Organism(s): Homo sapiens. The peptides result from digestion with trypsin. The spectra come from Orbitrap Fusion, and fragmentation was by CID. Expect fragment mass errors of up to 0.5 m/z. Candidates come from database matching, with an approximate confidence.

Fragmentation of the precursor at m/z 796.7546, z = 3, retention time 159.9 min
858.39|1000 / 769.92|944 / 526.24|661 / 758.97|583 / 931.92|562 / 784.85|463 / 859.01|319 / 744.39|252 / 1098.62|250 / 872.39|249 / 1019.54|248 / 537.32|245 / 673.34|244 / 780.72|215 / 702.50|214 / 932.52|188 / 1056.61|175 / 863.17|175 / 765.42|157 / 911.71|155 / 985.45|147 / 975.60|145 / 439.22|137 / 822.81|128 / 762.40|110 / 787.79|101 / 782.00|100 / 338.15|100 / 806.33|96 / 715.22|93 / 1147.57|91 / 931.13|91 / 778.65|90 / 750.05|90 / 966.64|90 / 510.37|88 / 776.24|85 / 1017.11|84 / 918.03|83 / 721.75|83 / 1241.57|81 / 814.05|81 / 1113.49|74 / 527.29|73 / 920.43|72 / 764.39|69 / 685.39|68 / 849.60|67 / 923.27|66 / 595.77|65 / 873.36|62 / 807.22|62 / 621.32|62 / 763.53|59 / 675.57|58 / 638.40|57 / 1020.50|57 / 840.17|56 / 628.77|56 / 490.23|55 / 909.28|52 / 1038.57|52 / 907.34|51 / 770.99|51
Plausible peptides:
1) (tmt)-FANSLTGVQQQLQAFSTYR (prob. 99%)
Calculated monoisotopic mass: 2387.2436 Da; Matched intensity: 57%; Backbone bonds with an ion: 12 of 18; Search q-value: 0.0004; Taxon: Homo sapiens; Residues the ladder does not order: F1-L5, T6-G7, Y18-R19
Peak assignments: y2 338.15, y3 439.22, y4 526.24, y5 673.34, y6 744.39, y7 872.39, y8 985.45, y9 1113.49, y10 1241.57, y11++ 685.39, b5 762.40, b7 920.43, b8 1019.54, b8++ 510.37, b9 1147.57, b10++ 638.40, b11++ 702.50, b12++ 758.97, b13++ 822.81, b14++ 858.39, b15++ 931.92, b16++ 975.60, b12-H2O++ 750.05, b14-H2O++ 849.60, b16-H2O++ 966.64, b17-H2O++ 1017.11, b18-H2O++ 1098.62, y14++ or b13-H2O++ 814.05, y4 isotope 527.29, y7 isotope 873.36, b8 isotope 1020.50